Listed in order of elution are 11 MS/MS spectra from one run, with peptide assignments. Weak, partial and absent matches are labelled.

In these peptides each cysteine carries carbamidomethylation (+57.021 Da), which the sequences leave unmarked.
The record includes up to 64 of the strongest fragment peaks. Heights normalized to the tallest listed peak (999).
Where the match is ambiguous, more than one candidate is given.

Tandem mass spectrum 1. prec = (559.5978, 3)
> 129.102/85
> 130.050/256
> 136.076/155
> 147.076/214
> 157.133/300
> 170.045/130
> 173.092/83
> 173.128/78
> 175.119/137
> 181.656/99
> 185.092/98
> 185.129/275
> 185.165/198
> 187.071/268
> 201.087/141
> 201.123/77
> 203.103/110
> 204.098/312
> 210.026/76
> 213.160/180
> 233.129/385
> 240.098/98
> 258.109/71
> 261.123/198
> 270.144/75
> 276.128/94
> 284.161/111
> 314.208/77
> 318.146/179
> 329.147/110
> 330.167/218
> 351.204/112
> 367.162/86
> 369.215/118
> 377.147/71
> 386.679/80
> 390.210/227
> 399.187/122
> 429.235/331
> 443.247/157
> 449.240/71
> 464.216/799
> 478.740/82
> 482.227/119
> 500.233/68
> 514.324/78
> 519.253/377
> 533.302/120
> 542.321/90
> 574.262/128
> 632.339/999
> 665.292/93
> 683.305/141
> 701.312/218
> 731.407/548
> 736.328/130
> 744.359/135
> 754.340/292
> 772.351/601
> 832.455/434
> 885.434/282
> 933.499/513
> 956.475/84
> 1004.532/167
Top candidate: PATETSGGAIAEQPYGQ 99%
Precursor error: +1.6 ppm; Order taken from the database: P1-T3, S6-G8, E12-Q13
What each peak is:
464.216 → y4
772.351 → b9
204.098 → y2
754.340 → b9-H2O
885.434 → b10
187.071 → y2-NH3
130.050 → y1-NH3
701.312 → b8
147.076 → y1
318.146 → int PYG
136.076 → immonium Y
683.305 → b8-H2O
744.359 → a9
399.187 → b4
482.227 → b5-H2O
329.147 → int AEQ
367.162 → y3
956.475 → b11
270.144 → b3
500.233 → b5

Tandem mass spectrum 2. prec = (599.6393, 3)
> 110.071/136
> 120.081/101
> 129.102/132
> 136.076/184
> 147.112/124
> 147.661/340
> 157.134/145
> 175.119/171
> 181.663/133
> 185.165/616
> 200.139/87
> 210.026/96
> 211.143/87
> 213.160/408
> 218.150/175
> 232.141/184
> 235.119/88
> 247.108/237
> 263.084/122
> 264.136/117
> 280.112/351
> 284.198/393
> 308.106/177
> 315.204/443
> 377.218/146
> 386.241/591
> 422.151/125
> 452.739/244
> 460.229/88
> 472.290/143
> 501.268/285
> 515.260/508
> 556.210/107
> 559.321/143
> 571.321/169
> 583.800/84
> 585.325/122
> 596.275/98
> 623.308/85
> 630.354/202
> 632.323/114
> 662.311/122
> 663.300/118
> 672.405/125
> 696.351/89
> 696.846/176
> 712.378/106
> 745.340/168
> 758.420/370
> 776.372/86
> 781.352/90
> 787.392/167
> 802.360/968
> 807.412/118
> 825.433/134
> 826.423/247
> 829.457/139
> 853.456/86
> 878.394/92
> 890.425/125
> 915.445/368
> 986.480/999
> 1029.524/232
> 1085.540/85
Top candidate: QYLGAPHGELTQDPAAK via the M+1 peak 98%
Order taken from the database: Q1-L3, G4-A5, G8-Q12, P14-A15
What each peak is:
386.241 → y4
515.260 → y10^2
501.268 → y5
1029.524 → y10
136.076 → immonium Y
696.846 → y14^2+i
218.150 → y2
377.218 → a3
110.071 → immonium H
129.102 → y1-H2O
147.112 → y1
264.136 → a2
632.323 → y12^2
696.351 → y14^2
200.139 → y2-H2O
583.800 → y11^2

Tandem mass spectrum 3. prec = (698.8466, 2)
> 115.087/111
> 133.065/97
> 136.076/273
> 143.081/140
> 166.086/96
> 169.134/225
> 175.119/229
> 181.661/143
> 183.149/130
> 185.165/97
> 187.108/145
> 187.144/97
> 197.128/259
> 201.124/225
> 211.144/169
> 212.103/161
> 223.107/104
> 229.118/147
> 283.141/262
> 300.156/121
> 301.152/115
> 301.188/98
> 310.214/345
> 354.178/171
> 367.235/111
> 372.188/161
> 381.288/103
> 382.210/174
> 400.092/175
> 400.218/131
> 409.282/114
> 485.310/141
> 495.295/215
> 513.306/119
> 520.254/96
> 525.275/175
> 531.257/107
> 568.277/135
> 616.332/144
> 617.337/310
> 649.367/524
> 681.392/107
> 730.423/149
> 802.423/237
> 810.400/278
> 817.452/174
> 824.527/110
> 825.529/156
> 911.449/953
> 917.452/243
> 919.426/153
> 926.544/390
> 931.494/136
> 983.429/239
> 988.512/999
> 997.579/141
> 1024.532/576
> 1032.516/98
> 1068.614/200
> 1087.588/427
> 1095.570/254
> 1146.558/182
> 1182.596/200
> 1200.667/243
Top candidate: VPADHVLGGEGQAF 55% / none of these 45%
What each peak is:
197.128 → b2
169.134 → a2
1032.516 → b11
166.086 → y1
520.254 → b5

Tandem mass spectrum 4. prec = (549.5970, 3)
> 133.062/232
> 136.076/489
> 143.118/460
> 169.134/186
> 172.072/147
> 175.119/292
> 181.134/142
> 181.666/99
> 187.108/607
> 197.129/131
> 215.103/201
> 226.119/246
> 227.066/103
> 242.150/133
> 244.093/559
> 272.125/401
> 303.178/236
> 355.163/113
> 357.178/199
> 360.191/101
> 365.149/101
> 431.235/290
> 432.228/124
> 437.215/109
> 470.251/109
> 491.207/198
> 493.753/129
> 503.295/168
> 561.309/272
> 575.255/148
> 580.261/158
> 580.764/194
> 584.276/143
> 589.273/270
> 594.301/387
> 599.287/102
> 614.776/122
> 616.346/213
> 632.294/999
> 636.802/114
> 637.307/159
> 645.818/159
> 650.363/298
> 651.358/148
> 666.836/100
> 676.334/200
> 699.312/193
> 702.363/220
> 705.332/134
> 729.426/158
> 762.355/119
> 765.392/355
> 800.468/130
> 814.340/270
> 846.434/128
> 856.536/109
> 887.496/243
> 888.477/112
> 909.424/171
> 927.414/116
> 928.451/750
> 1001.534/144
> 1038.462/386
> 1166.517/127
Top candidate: DQILPVYAEYQQR with an aluminium ion in place of three protons (+23.958 Da); the site is not settled 90%
What each peak is:
244.093 → b2
136.076 → immonium Y
594.301 → y4
175.119 → y1
431.235 → y3
589.273 → y9^2
303.178 → y2
357.178 → b3
491.207 → y7^2
580.764 → y9-H2O^2+i
637.307 → y10-H2O^2+i
580.261 → y9-H2O^2
636.802 → y10-H2O^2
227.066 → b2-NH3
360.191 → int PVY
365.149 → y5-H2O^2

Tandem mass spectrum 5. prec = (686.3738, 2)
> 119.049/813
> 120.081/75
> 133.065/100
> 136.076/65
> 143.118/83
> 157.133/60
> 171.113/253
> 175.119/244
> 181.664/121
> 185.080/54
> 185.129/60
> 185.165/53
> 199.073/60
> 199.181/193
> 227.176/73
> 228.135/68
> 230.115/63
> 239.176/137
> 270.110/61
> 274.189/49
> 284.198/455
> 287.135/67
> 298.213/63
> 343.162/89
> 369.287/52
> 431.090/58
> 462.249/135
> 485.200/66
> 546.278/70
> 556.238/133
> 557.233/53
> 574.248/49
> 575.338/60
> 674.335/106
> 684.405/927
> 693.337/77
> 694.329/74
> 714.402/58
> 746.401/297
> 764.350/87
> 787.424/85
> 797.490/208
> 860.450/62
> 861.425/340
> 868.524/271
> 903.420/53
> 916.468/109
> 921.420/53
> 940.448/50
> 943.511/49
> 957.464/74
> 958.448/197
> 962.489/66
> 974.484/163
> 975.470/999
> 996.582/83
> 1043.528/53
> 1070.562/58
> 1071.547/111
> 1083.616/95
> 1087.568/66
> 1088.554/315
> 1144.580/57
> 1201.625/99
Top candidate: VALINN(+0.98)GNLGMVR 98%
Precursor error: -0.7 ppm; Order taken from the database: V1-A2, G7-N8, G10-M11
What each peak is:
975.470 → y9
284.198 → b3
861.425 → y8
1088.554 → y10
746.401 → y7
171.113 → b2
175.119 → y1
958.448 → y9-NH3
462.249 → y4
1201.625 → y11
343.162 → int INN(+0.98)
143.118 → a2
298.213 → int ALI
575.338 → y5
274.189 → y2

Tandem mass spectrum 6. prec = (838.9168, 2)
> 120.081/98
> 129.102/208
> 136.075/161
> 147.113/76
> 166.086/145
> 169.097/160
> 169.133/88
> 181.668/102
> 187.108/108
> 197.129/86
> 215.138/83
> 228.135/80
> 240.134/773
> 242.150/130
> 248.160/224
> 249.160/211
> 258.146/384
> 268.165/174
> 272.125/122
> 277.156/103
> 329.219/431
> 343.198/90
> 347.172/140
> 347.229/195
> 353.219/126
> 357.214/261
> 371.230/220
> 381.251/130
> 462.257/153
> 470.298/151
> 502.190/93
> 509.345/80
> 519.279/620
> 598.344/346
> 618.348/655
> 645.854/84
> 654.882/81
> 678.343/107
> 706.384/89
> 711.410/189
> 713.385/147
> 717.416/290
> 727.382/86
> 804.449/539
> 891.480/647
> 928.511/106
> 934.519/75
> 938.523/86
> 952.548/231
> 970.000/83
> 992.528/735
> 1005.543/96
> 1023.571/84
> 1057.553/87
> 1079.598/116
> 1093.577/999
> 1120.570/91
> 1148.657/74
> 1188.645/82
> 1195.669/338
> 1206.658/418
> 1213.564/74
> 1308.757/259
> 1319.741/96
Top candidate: NADNSIGALTQAGVQAF 50% / none of these 50%
What each peak is:
166.086 → y1
347.172 → y3-H2O
120.081 → immonium F
1005.543 → y10
502.190 → b5
1213.564 → b13

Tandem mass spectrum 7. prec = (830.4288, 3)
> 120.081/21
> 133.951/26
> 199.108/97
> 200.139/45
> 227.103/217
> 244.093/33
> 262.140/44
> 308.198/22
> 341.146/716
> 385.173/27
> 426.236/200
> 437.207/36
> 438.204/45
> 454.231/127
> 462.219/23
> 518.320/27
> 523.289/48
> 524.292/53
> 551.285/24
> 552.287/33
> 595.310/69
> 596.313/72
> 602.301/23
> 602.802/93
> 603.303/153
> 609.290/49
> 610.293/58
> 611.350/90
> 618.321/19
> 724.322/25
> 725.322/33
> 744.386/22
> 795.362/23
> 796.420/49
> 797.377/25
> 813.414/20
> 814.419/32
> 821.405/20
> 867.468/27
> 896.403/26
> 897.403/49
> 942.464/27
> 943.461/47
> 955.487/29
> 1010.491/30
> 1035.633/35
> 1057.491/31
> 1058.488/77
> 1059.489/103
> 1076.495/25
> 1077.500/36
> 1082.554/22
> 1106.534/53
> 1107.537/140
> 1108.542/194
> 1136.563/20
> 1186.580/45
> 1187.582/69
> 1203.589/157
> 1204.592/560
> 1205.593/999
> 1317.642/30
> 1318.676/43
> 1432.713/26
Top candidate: PAYGLAEATVYVATSQAGQPPEIR 60% / none of these 40%
What each peak is:
611.350 → y5
796.420 → y7
955.487 → b10-H2O
867.468 → y8
1082.554 → y10
1136.563 → b11

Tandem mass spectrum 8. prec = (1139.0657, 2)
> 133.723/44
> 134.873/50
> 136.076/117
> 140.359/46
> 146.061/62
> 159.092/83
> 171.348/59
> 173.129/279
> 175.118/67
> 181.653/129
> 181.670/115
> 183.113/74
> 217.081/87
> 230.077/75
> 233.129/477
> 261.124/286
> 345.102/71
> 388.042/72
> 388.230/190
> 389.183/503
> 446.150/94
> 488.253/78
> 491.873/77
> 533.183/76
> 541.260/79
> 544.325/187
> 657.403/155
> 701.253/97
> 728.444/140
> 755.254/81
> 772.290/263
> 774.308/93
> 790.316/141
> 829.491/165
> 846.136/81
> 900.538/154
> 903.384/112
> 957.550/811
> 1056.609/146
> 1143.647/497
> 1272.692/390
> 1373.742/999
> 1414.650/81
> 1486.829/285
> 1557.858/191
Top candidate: TDNDSWAITESVGATALGVAAAR via the M+1 peak 99%
Order taken from the database: T1-D2, N3-D4, G18-V19
What each peak is:
1373.742 → y15
957.550 → y11
1143.647 → y13
1272.692 → y14
1486.829 → y16
772.290 → b7-H2O
1557.858 → y17
388.230 → y4
544.325 → y6
829.491 → y9
657.403 → y7
900.538 → y10
1056.609 → y12
728.444 → y8
903.384 → b8
701.253 → b6-H2O
446.150 → b4
217.081 → b2
159.092 → immonium W
533.183 → b5
230.077 → int DN
345.102 → int DND
175.118 → y1

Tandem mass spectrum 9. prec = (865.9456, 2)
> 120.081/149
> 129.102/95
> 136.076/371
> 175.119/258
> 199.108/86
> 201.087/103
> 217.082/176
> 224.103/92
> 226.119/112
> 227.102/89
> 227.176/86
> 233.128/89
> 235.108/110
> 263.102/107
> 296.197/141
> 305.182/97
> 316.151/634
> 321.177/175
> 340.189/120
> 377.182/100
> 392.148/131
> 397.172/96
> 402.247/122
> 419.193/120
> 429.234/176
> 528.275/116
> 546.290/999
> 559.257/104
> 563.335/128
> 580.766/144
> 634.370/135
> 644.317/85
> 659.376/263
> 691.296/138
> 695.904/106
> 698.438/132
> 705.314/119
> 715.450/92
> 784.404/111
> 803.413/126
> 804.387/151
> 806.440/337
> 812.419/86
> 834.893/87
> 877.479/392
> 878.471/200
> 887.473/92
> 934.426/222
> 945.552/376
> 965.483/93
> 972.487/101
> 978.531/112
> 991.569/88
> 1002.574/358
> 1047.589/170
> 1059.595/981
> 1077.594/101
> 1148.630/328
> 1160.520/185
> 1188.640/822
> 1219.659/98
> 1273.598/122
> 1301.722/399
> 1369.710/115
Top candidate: YPTGYAVDLFNALSAK via the M+1 peak 60% / none of these 40%
What each peak is:
136.076 → immonium Y
1148.630 → y11
120.081 → immonium F
419.193 → b4
978.531 → y9
1077.594 → y10
305.182 → y3
129.102 → y1-H2O
233.128 → a2

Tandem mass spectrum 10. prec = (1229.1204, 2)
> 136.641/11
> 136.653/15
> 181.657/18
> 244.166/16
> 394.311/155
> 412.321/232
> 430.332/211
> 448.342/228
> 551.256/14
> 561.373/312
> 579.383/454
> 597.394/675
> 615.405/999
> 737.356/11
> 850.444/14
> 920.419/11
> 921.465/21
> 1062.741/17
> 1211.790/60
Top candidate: LDHNASVLAPFADFDQVMAAVPK via the M+1 peak 60% / none of these 40%
What each peak is:
921.465 → b9
244.166 → y2
850.444 → b8
551.256 → b5
737.356 → b7

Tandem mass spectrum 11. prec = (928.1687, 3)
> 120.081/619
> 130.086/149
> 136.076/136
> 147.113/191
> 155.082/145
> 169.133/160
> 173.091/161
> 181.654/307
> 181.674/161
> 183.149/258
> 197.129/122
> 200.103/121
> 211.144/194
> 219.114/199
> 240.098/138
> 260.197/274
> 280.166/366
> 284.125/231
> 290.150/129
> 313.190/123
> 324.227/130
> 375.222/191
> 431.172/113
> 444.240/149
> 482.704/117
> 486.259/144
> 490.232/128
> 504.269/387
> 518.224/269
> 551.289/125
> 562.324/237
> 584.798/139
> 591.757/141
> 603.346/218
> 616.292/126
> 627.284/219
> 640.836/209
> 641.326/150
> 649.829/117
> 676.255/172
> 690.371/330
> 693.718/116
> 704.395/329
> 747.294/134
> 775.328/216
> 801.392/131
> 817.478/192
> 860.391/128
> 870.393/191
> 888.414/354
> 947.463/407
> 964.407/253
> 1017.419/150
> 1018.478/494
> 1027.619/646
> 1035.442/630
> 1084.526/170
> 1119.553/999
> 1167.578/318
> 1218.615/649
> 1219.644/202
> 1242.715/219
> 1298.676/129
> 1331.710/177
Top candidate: LPVGDDW(+3.99)TPVTLLEGGTPLIAATNLSK 30% / none of these 70%
What each peak is:
1027.619 → y10
888.414 → b8
704.395 → y7
1167.578 → b11-H2O
183.149 → a2
562.324 → y5
1242.715 → y13
211.144 → b2
817.478 → y8
147.113 → y1
870.393 → b8-H2O
1084.526 → b10
130.086 → y1-NH3
444.240 → y4-NH3
324.227 → int PLI
1298.676 → b12

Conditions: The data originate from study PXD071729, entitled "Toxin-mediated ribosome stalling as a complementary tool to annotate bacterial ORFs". Taxon: Mycobacterium tuberculosis H37Rv. Digestion of the proteins employed trypsin. For these measurements the instrument was Orbitrap Eclipse.